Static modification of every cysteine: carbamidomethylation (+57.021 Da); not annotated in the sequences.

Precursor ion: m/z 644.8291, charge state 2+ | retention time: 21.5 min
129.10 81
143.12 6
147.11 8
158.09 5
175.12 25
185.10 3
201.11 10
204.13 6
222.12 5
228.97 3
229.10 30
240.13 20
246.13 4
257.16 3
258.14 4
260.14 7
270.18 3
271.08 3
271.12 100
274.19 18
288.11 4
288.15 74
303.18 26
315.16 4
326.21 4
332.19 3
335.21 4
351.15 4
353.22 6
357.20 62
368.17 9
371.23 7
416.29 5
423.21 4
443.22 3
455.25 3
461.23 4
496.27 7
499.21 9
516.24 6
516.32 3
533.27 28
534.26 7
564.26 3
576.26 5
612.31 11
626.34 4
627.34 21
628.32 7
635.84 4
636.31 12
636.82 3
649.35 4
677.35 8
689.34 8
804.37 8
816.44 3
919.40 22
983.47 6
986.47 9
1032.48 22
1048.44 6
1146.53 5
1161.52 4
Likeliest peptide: none found
Precursor neutral mass: 1287.644 Da

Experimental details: The sample: organism: Metallosphaera javensis and Candidatus Micrarchaeota ARM-1; material: whole cells; treatment: co-culture with symbiont ARM-1. The proteins had been digested by trypsin. Spectra were acquired by HCD fragmentation; the instrument was Orbitrap Exploris 480.